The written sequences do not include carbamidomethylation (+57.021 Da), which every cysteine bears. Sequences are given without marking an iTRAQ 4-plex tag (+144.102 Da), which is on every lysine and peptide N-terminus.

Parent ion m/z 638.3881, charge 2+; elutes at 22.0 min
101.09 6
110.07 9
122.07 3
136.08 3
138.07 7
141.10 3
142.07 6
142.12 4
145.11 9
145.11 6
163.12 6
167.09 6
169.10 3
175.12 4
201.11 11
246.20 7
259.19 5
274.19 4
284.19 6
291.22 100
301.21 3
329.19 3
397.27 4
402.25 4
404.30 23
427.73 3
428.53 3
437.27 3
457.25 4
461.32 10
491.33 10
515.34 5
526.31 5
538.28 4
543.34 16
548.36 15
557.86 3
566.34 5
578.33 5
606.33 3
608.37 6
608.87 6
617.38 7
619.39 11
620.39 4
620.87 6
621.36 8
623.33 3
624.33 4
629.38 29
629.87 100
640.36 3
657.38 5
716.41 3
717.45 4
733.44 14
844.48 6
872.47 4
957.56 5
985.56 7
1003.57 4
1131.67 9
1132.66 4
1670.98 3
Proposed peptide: RLENAGSLK
Posterior probability: 99%
Formula: C49[13C]6H98N16[15N]2O16 | Intensity explained: 64% | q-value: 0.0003 | From protein: Myosin light chain kinase, smooth muscle (MYLK, Q15746) | Protein positions: 1611-1619 | Organism: Homo sapiens | Order taken from the database: L2-E3
Peak annotations:
y1 291.22
y2 404.30
y3 491.33
y4 548.36
y5 619.39
y6 733.44
b1 301.21
b3 543.34
b4 657.38
b4++ 329.19
b7 872.47
b8 985.56
y1-NH3 274.19
y6-NH3 716.41
y7-H2O 844.48
y8-H2O 957.56
b2-NH3 397.27
b3-NH3 526.31
b4-NH3 640.36
b7-H2O++ 427.73
a3 515.34
p-H2O++ 629.38
p-NH3++ 629.87

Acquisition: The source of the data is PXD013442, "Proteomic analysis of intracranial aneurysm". Source species: Homo sapiens. Sample details: material: brain vessel tissue; groups in itraq mix: control and three intracranial aneurysm subgroups (pooled). The digesting enzyme was trypsin. Precursors were fragmented using HCD; instrument: LTQ Orbitrap.